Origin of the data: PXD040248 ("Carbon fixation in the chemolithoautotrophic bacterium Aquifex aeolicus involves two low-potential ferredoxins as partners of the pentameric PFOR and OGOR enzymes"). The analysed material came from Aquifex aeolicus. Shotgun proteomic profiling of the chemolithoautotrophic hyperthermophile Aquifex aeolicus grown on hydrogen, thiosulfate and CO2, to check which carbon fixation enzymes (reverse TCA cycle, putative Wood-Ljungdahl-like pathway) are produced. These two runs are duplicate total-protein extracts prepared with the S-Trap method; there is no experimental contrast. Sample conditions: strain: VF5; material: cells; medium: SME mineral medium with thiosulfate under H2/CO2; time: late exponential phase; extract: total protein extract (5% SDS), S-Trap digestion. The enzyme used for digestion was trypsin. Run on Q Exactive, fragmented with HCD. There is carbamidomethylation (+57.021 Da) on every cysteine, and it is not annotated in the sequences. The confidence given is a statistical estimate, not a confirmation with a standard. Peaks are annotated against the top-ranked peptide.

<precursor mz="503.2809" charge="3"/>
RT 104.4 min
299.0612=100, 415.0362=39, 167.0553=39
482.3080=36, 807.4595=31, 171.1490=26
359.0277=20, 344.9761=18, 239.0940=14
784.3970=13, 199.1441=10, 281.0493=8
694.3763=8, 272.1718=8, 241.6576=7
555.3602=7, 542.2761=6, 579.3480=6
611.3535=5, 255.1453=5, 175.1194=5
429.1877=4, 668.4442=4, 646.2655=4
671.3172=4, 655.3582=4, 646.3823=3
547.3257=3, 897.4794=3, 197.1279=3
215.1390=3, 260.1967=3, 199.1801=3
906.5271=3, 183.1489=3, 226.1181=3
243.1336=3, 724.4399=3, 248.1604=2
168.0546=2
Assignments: y1 +R = 175.1194 | y2 +P = 272.1718 | y4 +PL = 482.3080 | y4^2 = 241.6576 | y5 +E = 611.3535 | y6 +I = 724.4399 | b4 = 429.1877 | b5 +I = 542.2761 | b6 +I = 655.3582 | b7 +E = 784.3970 | b8 +I = 897.4794 | y2-NH3 = 255.1453
Rank 1: YGHAIIEIEPLPR, probability 99%
Formula: C70H110N18O19
Theoretical neutral mass: 1506.8195 Da
Mass error: +0.9 ppm
Matched intensity: 21%
Protein's organism: Aquifex aeolicus
Termini: one end was not made by the enzyme
Order not fixed by the main ion series: Y1-A4, P10-L11